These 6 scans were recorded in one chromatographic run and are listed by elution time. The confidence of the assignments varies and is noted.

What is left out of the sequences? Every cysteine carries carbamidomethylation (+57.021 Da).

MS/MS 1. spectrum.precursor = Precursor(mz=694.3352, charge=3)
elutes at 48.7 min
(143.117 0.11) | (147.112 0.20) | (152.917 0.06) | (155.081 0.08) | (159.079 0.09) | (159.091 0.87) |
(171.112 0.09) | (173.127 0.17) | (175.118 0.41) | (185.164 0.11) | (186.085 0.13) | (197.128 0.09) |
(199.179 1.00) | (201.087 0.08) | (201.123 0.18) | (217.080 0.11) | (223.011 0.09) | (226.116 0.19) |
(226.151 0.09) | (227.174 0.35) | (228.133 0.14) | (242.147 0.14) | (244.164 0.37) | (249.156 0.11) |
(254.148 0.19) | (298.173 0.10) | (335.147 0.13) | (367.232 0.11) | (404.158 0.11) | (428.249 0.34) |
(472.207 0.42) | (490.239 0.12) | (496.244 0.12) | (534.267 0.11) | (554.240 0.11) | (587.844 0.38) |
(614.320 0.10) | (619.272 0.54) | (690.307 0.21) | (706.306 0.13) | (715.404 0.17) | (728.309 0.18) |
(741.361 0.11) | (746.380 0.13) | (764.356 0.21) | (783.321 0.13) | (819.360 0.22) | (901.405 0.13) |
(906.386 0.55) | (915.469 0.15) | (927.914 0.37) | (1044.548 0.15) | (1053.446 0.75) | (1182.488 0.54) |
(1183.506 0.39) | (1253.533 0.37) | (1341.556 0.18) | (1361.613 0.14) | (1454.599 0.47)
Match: IIGTLQNSAEFSEAFHCR as its M+1 isotope
Estimated confidence: fairly high
Peak labels:
(143.117 0.11) = int(IG-CO) | (147.112 0.20) = ? | (152.917 0.06) = ? | (155.081 0.08) = ? | (159.079 0.09) = ? | (159.091 0.87) = ? |
(171.112 0.09) = int(IG) | (173.127 0.17) = ? | (175.118 0.41) = y1 | (185.164 0.11) = ? | (186.085 0.13) = ? | (197.128 0.09) = ? |
(199.179 1.00) = a2 | (201.087 0.08) = int(AE) | (201.123 0.18) = ? | (217.080 0.11) = int(SE) | (223.011 0.09) = ? | (226.116 0.19) = ? |
(226.151 0.09) = ? | (227.174 0.35) = b2 | (228.133 0.14) = ? | (242.147 0.14) = int(LQ) | (244.164 0.37) = ? | (249.156 0.11) = ? |
(254.148 0.19) = ? | (298.173 0.10) = ? | (335.147 0.13) = y2 | (367.232 0.11) = b4-H2O | (404.158 0.11) = ? | (428.249 0.34) = ? |
(472.207 0.42) = y3 | (490.239 0.12) = ? | (496.244 0.12) = ? | (534.267 0.11) = ? | (554.240 0.11) = ? | (587.844 0.38) = ? |
(614.320 0.10) = ? | (619.272 0.54) = y4 | (690.307 0.21) = y5 | (706.306 0.13) = ? | (715.404 0.17) = ? | (728.309 0.18) = ? |
(741.361 0.11) = ? | (746.380 0.13) = ? | (764.356 0.21) = ? | (783.321 0.13) = y13-NH3(2+) | (819.360 0.22) = y6 | (901.405 0.13) = ? |
(906.386 0.55) = y7 | (915.469 0.15) = ? | (927.914 0.37) = ? | (1044.548 0.15) = ? | (1053.446 0.75) = y8 | (1182.488 0.54) = y9 |
(1183.506 0.39) = ? | (1253.533 0.37) = y10 | (1341.556 0.18) = ? | (1361.613 0.14) = ? | (1454.599 0.47) = y12

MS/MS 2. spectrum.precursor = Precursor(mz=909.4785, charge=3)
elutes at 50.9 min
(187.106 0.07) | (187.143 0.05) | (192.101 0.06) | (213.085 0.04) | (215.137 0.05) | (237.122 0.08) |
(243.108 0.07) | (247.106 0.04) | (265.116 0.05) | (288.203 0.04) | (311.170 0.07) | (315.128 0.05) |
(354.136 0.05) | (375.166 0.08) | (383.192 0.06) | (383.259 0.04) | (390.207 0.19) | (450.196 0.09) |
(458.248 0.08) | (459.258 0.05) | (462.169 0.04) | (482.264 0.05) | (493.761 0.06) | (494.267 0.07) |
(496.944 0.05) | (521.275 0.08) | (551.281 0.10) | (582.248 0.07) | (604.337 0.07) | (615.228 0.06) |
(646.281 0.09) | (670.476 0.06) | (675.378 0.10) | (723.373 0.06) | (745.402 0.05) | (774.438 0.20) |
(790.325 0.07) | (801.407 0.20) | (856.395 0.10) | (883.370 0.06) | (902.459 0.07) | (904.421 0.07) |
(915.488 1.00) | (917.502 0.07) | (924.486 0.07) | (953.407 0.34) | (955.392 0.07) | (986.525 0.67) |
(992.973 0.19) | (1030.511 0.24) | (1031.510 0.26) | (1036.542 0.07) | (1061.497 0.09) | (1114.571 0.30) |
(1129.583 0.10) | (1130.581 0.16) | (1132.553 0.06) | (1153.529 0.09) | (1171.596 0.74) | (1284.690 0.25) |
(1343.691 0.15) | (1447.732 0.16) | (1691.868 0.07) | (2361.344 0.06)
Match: SPGPN(deam)VAVNAKGSVYIGGAPDVATLTGGR
Estimated confidence: low
Next best: SPGPNVAVN(deam)AKGSVYIGGAPDVATLTGGR [very low]; SPGPNVAVNAKGSVYIGGAPDVATLTGGR as its M+1 isotope [very low]
Peak labels (best match):
(187.106 0.07) = ? | (187.143 0.05) = ? | (192.101 0.06) = ? | (213.085 0.04) = ? | (215.137 0.05) = ? | (237.122 0.08) = ? |
(243.108 0.07) = ? | (247.106 0.04) = ? | (265.116 0.05) = ? | (288.203 0.04) = ? | (311.170 0.07) = ? | (315.128 0.05) = ? |
(354.136 0.05) = ? | (375.166 0.08) = ? | (383.192 0.06) = int(PN(deam)VA) | (383.259 0.04) = ? | (390.207 0.19) = y4 | (450.196 0.09) = ? |
(458.248 0.08) = ? | (459.258 0.05) = ? | (462.169 0.04) = ? | (482.264 0.05) = ? | (493.761 0.06) = y10(2+) | (494.267 0.07) = y10(2+) isotope |
(496.944 0.05) = ? | (521.275 0.08) = ? | (551.281 0.10) = ? | (582.248 0.07) = ? | (604.337 0.07) = y6 | (615.228 0.06) = ? |
(646.281 0.09) = ? | (670.476 0.06) = ? | (675.378 0.10) = y7 | (723.373 0.06) = b8 | (745.402 0.05) = ? | (774.438 0.20) = y8 |
(790.325 0.07) = ? | (801.407 0.20) = ? | (856.395 0.10) = ? | (883.370 0.06) = ? | (902.459 0.07) = ? | (904.421 0.07) = ? |
(915.488 1.00) = ? | (917.502 0.07) = ? | (924.486 0.07) = ? | (953.407 0.34) = ? | (955.392 0.07) = ? | (986.525 0.67) = y10 |
(992.973 0.19) = ? | (1030.511 0.24) = ? | (1031.510 0.26) = ? | (1036.542 0.07) = b11 | (1061.497 0.09) = ? | (1114.571 0.30) = y12 |
(1129.583 0.10) = ? | (1130.581 0.16) = ? | (1132.553 0.06) = ? | (1153.529 0.09) = ? | (1171.596 0.74) = y13 | (1284.690 0.25) = y14 |
(1343.691 0.15) = ? | (1447.732 0.16) = y15 | (1691.868 0.07) = ? | (2361.344 0.06) = ?

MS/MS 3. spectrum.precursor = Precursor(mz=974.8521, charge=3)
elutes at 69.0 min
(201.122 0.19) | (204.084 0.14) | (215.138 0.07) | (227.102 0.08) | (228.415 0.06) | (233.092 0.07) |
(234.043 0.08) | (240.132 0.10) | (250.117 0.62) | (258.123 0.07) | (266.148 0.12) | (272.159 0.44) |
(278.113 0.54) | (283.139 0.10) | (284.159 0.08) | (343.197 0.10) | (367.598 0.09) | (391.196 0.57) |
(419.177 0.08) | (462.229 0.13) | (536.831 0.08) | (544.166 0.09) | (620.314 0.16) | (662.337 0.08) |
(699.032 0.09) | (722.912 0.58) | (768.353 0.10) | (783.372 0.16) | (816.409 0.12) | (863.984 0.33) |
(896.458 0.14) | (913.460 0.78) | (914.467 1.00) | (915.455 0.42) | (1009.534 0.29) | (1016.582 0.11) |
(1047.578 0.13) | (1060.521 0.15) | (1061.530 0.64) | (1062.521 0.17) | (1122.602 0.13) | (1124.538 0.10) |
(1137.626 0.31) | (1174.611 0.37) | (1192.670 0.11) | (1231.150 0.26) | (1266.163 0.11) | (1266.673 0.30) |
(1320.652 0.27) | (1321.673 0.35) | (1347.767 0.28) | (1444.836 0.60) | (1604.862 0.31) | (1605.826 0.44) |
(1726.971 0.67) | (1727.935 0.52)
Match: NYLAWYQQKPGQPPKLLIYWASTR as its M+1 isotope
Estimated confidence: very low
Next best: NYLAWYQ(deam)QKPGQPPKLLIYWASTR [very low]; NYLAWYQQ(deam)KPGQPPKLLIYWASTR [very low]
Peak labels (best match):
(201.122 0.19) = ? | (204.084 0.14) = ? | (215.138 0.07) = ? | (227.102 0.08) = ? | (228.415 0.06) = ? | (233.092 0.07) = ? |
(234.043 0.08) = ? | (240.132 0.10) = ? | (250.117 0.62) = a2 | (258.123 0.07) = ? | (266.148 0.12) = ? | (272.159 0.44) = ? |
(278.113 0.54) = b2 | (283.139 0.10) = int(PGQ) | (284.159 0.08) = ? | (343.197 0.10) = ? | (367.598 0.09) = ? | (391.196 0.57) = b3 |
(419.177 0.08) = ? | (462.229 0.13) = b4 | (536.831 0.08) = ? | (544.166 0.09) = ? | (620.314 0.16) = y5 | (662.337 0.08) = ? |
(699.032 0.09) = ? | (722.912 0.58) = y12(2+) | (768.353 0.10) = ? | (783.372 0.16) = y6 | (816.409 0.12) = ? | (863.984 0.33) = y15(2+) |
(896.458 0.14) = y7 | (913.460 0.78) = ? | (914.467 1.00) = ? | (915.455 0.42) = ? | (1009.534 0.29) = y8 | (1016.582 0.11) = ? |
(1047.578 0.13) = y18-NH3(2+) | (1060.521 0.15) = ? | (1061.530 0.64) = ? | (1062.521 0.17) = ? | (1122.602 0.13) = ? | (1124.538 0.10) = ? |
(1137.626 0.31) = y19(2+) | (1174.611 0.37) = ? | (1192.670 0.11) = ? | (1231.150 0.26) = ? | (1266.163 0.11) = y21(2+) | (1266.673 0.30) = y21(2+) isotope |
(1320.652 0.27) = ? | (1321.673 0.35) = ? | (1347.767 0.28) = y11 | (1444.836 0.60) = y12 | (1604.862 0.31) = ? | (1605.826 0.44) = ? |
(1726.971 0.67) = y15 | (1727.935 0.52) = ?

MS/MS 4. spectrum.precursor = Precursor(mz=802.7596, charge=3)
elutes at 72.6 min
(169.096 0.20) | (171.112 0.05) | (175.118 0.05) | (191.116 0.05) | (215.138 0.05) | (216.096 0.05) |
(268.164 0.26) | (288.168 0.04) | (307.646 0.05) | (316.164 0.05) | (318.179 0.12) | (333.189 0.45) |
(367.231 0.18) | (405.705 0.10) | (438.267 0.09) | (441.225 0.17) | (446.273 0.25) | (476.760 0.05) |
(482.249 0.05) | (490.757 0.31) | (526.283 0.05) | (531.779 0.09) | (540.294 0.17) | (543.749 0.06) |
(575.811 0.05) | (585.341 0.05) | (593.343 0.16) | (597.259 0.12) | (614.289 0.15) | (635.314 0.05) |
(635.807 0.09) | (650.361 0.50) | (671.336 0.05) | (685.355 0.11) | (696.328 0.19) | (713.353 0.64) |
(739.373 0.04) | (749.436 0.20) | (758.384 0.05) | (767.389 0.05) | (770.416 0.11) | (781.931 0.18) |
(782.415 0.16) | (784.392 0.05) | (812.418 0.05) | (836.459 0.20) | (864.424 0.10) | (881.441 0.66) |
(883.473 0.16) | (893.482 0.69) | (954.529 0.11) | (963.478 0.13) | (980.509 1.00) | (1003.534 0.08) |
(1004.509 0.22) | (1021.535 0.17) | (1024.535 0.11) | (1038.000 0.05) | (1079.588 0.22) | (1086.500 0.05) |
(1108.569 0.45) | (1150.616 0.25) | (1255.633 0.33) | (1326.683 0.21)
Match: KENNQVPAVVAFSQGSVGFLWK as its M+1 isotope
Estimated confidence: fairly high
Peak labels:
(169.096 0.20) = int(PA) | (171.112 0.05) = int(AV) | (175.118 0.05) = ? | (191.116 0.05) = ? | (215.138 0.05) = ? | (216.096 0.05) = int(SQ) |
(268.164 0.26) = int(VPA) | (288.168 0.04) = ? | (307.646 0.05) = b5(2+) | (316.164 0.05) = y2-NH3 | (318.179 0.12) = int(VAF) | (333.189 0.45) = y2 |
(367.231 0.18) = int(VPAV) | (405.705 0.10) = b7(2+) | (438.267 0.09) = int(PAVVA) | (441.225 0.17) = b8(2+) | (446.273 0.25) = y3 | (476.760 0.05) = ? |
(482.249 0.05) = b9-NH3(2+) | (490.757 0.31) = b9(2+) | (526.283 0.05) = ? | (531.779 0.09) = b10-NH3(2+) | (540.294 0.17) = b10(2+) | (543.749 0.06) = ? |
(575.811 0.05) = b11(2+) | (585.341 0.05) = ? | (593.343 0.16) = y4 | (597.259 0.12) = b5-NH3 | (614.289 0.15) = b5 | (635.314 0.05) = ? |
(635.807 0.09) = ? | (650.361 0.50) = y5 | (671.336 0.05) = ? | (685.355 0.11) = a6 | (696.328 0.19) = b6-NH3 | (713.353 0.64) = b6 |
(739.373 0.04) = ? | (749.436 0.20) = y6 | (758.384 0.05) = ? | (767.389 0.05) = ? | (770.416 0.11) = ? | (781.931 0.18) = ? |
(782.415 0.16) = ? | (784.392 0.05) = ? | (812.418 0.05) = ? | (836.459 0.20) = y7 | (864.424 0.10) = b8-NH3 | (881.441 0.66) = b8 |
(883.473 0.16) = ? | (893.482 0.69) = y8 | (954.529 0.11) = ? | (963.478 0.13) = b9-NH3 | (980.509 1.00) = b9 | (1003.534 0.08) = y9-H2O |
(1004.509 0.22) = y9-NH3 | (1021.535 0.17) = y9 | (1024.535 0.11) = ? | (1038.000 0.05) = ? | (1079.588 0.22) = b10 | (1086.500 0.05) = ? |
(1108.569 0.45) = y10 | (1150.616 0.25) = b11 | (1255.633 0.33) = y11 | (1326.683 0.21) = y12

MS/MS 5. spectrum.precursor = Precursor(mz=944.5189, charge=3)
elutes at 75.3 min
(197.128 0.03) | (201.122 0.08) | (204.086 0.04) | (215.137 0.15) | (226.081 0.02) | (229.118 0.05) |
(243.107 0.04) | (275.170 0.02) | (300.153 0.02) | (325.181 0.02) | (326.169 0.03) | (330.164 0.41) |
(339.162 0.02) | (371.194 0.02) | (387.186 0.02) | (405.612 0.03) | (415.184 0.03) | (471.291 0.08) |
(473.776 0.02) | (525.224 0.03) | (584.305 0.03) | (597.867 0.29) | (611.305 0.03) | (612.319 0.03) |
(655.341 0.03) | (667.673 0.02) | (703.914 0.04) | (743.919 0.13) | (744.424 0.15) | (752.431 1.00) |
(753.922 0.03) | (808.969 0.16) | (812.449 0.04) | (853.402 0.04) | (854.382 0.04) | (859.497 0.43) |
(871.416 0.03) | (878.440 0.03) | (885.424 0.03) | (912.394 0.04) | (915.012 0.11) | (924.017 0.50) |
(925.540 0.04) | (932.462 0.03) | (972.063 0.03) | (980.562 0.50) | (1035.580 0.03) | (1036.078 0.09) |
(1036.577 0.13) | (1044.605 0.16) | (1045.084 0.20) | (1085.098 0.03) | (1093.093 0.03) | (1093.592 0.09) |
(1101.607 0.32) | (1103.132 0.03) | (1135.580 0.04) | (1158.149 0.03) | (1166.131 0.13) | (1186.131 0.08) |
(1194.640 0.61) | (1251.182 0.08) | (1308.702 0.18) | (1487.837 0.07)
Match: TLDLGENQLETLPPDLLRGPLQLER as its M+1 isotope
Estimated confidence: fairly high
Peak labels:
(197.128 0.03) = b2-H2O | (201.122 0.08) = int(LD-CO) | (204.086 0.04) = ? | (215.137 0.15) = b2 | (226.081 0.02) = ? | (229.118 0.05) = int(LD) |
(243.107 0.04) = int(NQ) | (275.170 0.02) = ? | (300.153 0.02) = int(LGE) | (325.181 0.02) = ? | (326.169 0.03) = int(PDL) | (330.164 0.41) = b3 |
(339.162 0.02) = ? | (371.194 0.02) = ? | (387.186 0.02) = ? | (405.612 0.03) = ? | (415.184 0.03) = ? | (471.291 0.08) = ? |
(473.776 0.02) = ? | (525.224 0.03) = ? | (584.305 0.03) = ? | (597.867 0.29) = y10(2+) | (611.305 0.03) = b6-H2O | (612.319 0.03) = ? |
(655.341 0.03) = ? | (667.673 0.02) = ? | (703.914 0.04) = y12(2+) | (743.919 0.13) = y13-NH3(2+) | (744.424 0.15) = y13-NH3(2+) isotope | (752.431 1.00) = y13(2+) |
(753.922 0.03) = ? | (808.969 0.16) = y14(2+) | (812.449 0.04) = y7 | (853.402 0.04) = b8-H2O | (854.382 0.04) = b8-NH3 | (859.497 0.43) = y15(2+) |
(871.416 0.03) = b8 | (878.440 0.03) = ? | (885.424 0.03) = ? | (912.394 0.04) = ? | (915.012 0.11) = y16-H2O(2+) | (924.017 0.50) = y16(2+) |
(925.540 0.04) = ? | (932.462 0.03) = ? | (972.063 0.03) = ? | (980.562 0.50) = y17(2+) | (1035.580 0.03) = y18-H2O(2+) | (1036.078 0.09) = y18-NH3(2+) |
(1036.577 0.13) = y18-NH3(2+) isotope | (1044.605 0.16) = ? | (1045.084 0.20) = ? | (1085.098 0.03) = ? | (1093.093 0.03) = y19-NH3(2+) | (1093.592 0.09) = y19-NH3(2+) isotope |
(1101.607 0.32) = y19(2+) | (1103.132 0.03) = ? | (1135.580 0.04) = ? | (1158.149 0.03) = ? | (1166.131 0.13) = y20(2+) | (1186.131 0.08) = y21-NH3(2+) |
(1194.640 0.61) = y21(2+) | (1251.182 0.08) = y22(2+) | (1308.702 0.18) = y23(2+) | (1487.837 0.07) = ?

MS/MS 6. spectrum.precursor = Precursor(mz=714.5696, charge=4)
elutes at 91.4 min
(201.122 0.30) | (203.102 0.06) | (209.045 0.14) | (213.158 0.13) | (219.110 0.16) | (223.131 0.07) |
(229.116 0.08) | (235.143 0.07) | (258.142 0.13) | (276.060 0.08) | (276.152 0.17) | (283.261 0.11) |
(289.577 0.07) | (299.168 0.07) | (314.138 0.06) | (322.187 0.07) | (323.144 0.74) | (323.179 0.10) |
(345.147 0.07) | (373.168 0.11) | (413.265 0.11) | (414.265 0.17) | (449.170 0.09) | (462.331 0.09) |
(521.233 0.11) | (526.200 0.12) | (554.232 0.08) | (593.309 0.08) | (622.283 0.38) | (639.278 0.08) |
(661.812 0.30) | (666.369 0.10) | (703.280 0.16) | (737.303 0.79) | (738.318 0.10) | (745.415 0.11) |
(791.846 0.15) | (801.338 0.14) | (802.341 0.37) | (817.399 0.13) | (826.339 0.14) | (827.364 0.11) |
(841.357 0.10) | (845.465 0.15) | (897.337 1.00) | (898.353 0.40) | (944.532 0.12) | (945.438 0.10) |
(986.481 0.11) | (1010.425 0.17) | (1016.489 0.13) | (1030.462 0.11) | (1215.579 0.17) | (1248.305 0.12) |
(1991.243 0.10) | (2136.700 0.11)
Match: FAGNYDLVYLHCEVYLCDTMNEK as its M+1 isotope
Estimated confidence: fairly high
Peak labels:
(201.122 0.30) = ? | (203.102 0.06) = ? | (209.045 0.14) = ? | (213.158 0.13) = ? | (219.110 0.16) = b2 | (223.131 0.07) = ? |
(229.116 0.08) = ? | (235.143 0.07) = ? | (258.142 0.13) = y2-H2O | (276.060 0.08) = ? | (276.152 0.17) = y2 | (283.261 0.11) = ? |
(289.577 0.07) = ? | (299.168 0.07) = ? | (314.138 0.06) = ? | (322.187 0.07) = ? | (323.144 0.74) = ? | (323.179 0.10) = ? |
(345.147 0.07) = ? | (373.168 0.11) = y3-NH3 | (413.265 0.11) = ? | (414.265 0.17) = ? | (449.170 0.09) = y7(2+) | (462.331 0.09) = ? |
(521.233 0.11) = y4 | (526.200 0.12) = int(HCEV) | (554.232 0.08) = ? | (593.309 0.08) = ? | (622.283 0.38) = y5 | (639.278 0.08) = ? |
(661.812 0.30) = ? | (666.369 0.10) = ? | (703.280 0.16) = ? | (737.303 0.79) = y6 | (738.318 0.10) = ? | (745.415 0.11) = ? |
(791.846 0.15) = b13(2+) | (801.338 0.14) = ? | (802.341 0.37) = ? | (817.399 0.13) = ? | (826.339 0.14) = ? | (827.364 0.11) = ? |
(841.357 0.10) = ? | (845.465 0.15) = ? | (897.337 1.00) = y7 | (898.353 0.40) = ? | (944.532 0.12) = ? | (945.438 0.10) = ? |
(986.481 0.11) = ? | (1010.425 0.17) = y8 | (1016.489 0.13) = ? | (1030.462 0.11) = ? | (1215.579 0.17) = ? | (1248.305 0.12) = ? |
(1991.243 0.10) = ? | (2136.700 0.11) = ?

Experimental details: The sample was sourced from Homo sapiens. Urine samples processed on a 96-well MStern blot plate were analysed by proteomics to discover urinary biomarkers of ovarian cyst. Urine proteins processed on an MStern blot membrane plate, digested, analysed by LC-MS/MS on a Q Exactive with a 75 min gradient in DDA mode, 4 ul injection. Sample conditions: material: urine; method: MStern blot, Q Exactive, 75 min gradient, DDA. The sample was digested using trypsin. The data were collected using HCD fragmentation.